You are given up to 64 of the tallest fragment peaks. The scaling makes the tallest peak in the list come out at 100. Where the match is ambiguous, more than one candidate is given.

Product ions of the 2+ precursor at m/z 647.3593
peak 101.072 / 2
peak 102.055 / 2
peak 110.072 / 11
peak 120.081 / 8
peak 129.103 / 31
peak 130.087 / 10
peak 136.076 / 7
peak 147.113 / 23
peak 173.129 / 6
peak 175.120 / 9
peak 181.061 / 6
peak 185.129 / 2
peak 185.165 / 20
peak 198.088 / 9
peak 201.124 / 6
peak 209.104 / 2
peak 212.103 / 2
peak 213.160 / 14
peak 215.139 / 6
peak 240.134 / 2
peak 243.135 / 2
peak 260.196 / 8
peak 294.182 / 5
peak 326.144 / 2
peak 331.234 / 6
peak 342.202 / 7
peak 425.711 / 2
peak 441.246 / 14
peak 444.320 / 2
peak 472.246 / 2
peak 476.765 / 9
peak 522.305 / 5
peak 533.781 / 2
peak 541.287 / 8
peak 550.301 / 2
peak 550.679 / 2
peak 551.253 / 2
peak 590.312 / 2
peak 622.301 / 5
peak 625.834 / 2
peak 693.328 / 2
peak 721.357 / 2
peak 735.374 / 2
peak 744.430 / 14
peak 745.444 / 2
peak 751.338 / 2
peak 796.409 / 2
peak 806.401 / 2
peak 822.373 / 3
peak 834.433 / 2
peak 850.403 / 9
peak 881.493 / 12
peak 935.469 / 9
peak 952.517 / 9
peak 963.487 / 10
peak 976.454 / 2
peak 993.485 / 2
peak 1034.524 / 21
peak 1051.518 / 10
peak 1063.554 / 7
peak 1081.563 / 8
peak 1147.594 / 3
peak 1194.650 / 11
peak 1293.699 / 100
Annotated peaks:
y(1)	147.11
y(2)	260.20
y(3)	331.23
y(4)	444.32
y(7)	744.43
y(8)	881.49
y(8)++	441.25
y(9)	952.52
y(9)++	476.77
y(10)	1081.56
y(10)++	541.29
y(11)	1194.65
b(2)	213.16
b(3)	342.20
b(5)	550.30
b(7)	721.36
b(8)	850.40
b(8)++	425.71
b(9)	963.49
b(10)	1034.52
b(11)	1147.59
y(1)-H2O	129.10
y(1)-NH3	130.09
y(10)-H2O	1063.55
a(2)	185.17
a(5)	522.31
int LA	185.13
int AH	209.10
int LE-CO	215.14
int LE	243.14
immonium E	102.06
immonium H	110.07
Candidate peptides: {"VLEAHGNELAIK": "99%"}
Monoisotopic mass: 1292.7089 Da | Precursor mass error: -3.7 ppm | Bonds covered: 10 of 11 | From protein: Clathrin heavy chain (SMACR_05963, A0A8S8ZQY1) | Measured neutral mass: 1292.704 Da | Specificity: one end was not made by the enzyme

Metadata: Origin (species): Sordaria macrospora. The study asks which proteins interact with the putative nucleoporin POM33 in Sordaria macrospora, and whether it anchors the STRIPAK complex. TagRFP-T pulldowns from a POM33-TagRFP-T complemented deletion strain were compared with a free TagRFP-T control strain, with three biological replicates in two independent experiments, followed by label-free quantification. Recorded for this sample: material: mycelium; medium: biomalt maize medium (BMM), liquid; time: 3 days growth; extract: anti-TagRFP-T pulldown, in-gel tryptic digest. Peptides were produced with trypsin as the protease. MS instrument: Q Exactive HF. The software merged each recognised isotope cluster into one peak at charge 1.